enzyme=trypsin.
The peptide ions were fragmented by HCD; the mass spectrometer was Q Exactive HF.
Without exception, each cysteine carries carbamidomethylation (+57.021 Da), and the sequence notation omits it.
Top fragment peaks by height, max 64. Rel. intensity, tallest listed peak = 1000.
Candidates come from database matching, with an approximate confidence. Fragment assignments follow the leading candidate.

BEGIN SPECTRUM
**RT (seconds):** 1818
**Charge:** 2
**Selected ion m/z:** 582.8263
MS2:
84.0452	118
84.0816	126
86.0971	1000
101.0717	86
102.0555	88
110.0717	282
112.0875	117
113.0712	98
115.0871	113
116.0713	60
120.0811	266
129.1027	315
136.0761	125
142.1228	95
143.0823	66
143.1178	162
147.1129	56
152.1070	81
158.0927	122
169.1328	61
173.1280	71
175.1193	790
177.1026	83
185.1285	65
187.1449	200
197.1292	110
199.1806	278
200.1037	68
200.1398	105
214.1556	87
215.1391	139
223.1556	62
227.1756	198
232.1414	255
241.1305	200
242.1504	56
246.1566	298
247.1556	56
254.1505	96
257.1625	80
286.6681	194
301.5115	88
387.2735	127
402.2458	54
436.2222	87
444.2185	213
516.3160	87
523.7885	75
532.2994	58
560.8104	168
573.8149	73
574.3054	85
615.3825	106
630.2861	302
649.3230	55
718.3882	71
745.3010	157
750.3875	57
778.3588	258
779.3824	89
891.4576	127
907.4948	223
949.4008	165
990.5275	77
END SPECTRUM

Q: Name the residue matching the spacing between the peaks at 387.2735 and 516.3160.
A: The spacing of 129.0425 matches glutamate (E), whose residue mass is 129.0426.

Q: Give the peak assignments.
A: y1 +R at 175.12, y3 +IV at 387.27, y4 +E at 516.32, y5 +V at 615.38, y7 +EY at 907.49, y8²⁺ +R at 532.30, b7 at 891.46, b8 +V at 990.53, y1-NH3 at 158.09, y2-NH3 at 257.16, y8-NH3²⁺ at 523.79, b2-NH3 at 241.13, prec-H2O²⁺ at 573.81, prec-NH3²⁺ at 574.31, immonium E-H2O at 84.05, immonium L/I at 86.10, immonium E at 102.06, immonium R-NH3 at 112.09, immonium Y at 136.08

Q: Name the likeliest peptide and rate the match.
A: TREYVEIVR - 99%

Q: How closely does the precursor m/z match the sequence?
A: Calculated m/z: 582.8222; error: +7.0 ppm.